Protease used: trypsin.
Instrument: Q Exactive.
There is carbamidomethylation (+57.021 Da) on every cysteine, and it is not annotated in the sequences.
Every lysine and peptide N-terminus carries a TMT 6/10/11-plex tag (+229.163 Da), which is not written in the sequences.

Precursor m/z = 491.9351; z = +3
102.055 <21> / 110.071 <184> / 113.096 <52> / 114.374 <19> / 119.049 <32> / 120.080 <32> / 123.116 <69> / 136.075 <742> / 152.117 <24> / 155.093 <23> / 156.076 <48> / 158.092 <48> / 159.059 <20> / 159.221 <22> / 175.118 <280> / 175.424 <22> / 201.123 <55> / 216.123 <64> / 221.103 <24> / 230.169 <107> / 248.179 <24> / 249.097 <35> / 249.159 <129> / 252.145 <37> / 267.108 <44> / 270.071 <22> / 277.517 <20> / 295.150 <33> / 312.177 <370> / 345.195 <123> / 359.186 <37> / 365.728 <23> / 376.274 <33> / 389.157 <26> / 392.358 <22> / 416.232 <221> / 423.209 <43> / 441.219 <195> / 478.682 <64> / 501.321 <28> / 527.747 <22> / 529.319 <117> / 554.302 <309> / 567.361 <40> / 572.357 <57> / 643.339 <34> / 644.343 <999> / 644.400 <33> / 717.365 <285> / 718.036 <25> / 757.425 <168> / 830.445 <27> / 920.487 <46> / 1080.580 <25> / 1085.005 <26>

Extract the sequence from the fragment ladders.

The precursor ion (m/z 491.9351, charge 3+) has a neutral mass of 1472.783 Da.

y series, read from the C-terminus, starting from water plus a proton (19.018):
y1 175.118: +156.100 = R
y2 312.177: +137.059 = H
y3 441.219: +129.042 = E
y4 554.302: +113.083 = L/I
y5 717.365: +163.063 = Y
y6 830.445: +113.080 = L/I
Final y -> MH+: 643.35 = an unresolved gap

Reading from the N-terminal end, the b series starts at a proton (1.007):
b1 345.195: +344.188 = D with the terminal +229.16
b2 416.232: +71.037 = A
b3 529.319: +113.087 = L/I
b4 644.343: +115.024 = D
b5 757.425: +113.082 = L/I
b6 920.487: +163.062 = Y

Calculated mass 1472.783 Da; matched peptide DALDIYIEHR. The steps do not tell L from I, so the letters chosen there are not shown by the ladders.

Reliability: 99%
Annotated peaks:
102.06: imm. E
110.07: imm. H
136.08: imm. Y
158.09: y1-NH3
175.12: y1
230.17: intact tag
249.10: internal-EH-H2O
267.11: internal-EH
295.15: y2-NH3
312.18: y2
345.20: b1
359.19: y5²⁺
416.23: b2
423.21: y3-H2O
441.22: y3
501.32: a3
529.32: b3
554.30: y4
644.34: b4
717.37: y5
757.43: b5
830.45: y6
920.49: b6